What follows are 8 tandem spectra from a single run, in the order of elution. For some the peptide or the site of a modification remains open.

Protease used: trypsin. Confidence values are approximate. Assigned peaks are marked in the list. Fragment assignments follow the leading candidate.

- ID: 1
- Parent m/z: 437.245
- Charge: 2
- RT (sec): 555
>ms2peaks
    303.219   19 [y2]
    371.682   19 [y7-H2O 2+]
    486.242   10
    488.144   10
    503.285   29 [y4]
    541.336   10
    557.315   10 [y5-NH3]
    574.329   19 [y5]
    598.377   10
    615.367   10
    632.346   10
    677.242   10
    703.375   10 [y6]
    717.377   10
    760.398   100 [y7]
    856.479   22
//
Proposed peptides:
- IGEAEAKR (prob. 95%)
Modified residues: none
Neutral mass: 872.475 Da

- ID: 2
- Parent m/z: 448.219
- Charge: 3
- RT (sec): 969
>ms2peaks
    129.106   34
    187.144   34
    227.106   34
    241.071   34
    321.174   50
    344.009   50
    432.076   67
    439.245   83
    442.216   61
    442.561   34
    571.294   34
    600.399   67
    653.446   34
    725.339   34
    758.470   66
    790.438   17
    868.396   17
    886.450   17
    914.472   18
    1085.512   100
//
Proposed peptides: no reliable match
Neutral mass: 1341.635 Da

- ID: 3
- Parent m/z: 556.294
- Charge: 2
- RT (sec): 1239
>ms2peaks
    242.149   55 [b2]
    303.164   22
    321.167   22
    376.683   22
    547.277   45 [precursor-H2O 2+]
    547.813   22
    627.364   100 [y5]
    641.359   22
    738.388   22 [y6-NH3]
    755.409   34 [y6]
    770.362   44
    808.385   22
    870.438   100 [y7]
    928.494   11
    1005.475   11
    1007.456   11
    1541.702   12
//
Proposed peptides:
- LQDQPNIQR (prob. 90%)
Modified residues: none
Neutral mass: 1110.573 Da

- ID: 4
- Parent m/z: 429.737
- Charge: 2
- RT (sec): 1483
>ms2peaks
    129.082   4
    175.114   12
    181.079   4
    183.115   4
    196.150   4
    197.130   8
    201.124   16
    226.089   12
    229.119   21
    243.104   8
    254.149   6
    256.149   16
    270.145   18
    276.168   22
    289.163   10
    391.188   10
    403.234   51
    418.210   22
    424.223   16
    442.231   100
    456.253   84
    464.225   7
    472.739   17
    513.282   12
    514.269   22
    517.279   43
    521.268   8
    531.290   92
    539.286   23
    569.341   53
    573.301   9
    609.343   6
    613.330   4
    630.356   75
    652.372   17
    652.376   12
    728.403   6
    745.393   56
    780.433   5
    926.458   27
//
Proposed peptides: no peptide assigned
Neutral mass: 857.459 Da

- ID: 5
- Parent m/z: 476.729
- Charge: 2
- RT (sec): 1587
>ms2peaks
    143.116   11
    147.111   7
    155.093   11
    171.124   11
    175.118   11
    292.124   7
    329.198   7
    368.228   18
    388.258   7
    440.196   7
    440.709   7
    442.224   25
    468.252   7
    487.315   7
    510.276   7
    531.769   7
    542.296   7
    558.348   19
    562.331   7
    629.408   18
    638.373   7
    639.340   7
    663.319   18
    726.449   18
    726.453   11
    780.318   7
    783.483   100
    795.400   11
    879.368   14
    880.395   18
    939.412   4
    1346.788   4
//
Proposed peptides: no confident match
Neutral mass: 951.443 Da

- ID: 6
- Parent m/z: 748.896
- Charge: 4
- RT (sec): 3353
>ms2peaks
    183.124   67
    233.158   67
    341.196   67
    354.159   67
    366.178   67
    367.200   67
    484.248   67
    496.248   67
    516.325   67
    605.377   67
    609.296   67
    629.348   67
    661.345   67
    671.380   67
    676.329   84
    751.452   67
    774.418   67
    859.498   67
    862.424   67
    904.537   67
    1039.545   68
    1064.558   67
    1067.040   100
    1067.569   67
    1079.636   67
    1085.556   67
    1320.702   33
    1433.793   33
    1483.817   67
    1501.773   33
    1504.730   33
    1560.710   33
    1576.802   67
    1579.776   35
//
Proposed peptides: unassigned
Neutral mass: 2991.555 Da

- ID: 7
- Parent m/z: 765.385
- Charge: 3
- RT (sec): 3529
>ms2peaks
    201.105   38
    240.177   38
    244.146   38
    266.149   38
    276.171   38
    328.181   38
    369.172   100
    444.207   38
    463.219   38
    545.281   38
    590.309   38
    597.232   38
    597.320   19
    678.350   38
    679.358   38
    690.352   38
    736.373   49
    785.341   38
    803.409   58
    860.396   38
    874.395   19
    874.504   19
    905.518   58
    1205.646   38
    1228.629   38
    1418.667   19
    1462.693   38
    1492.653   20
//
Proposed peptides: no peptide assigned
Neutral mass: 2293.133 Da

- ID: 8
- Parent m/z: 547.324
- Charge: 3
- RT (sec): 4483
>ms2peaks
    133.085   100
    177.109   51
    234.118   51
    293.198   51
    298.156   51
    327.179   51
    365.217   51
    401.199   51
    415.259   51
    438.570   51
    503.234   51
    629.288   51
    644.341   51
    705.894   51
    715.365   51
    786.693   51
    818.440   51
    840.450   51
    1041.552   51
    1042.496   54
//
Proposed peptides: unidentified
Neutral mass: 1638.950 Da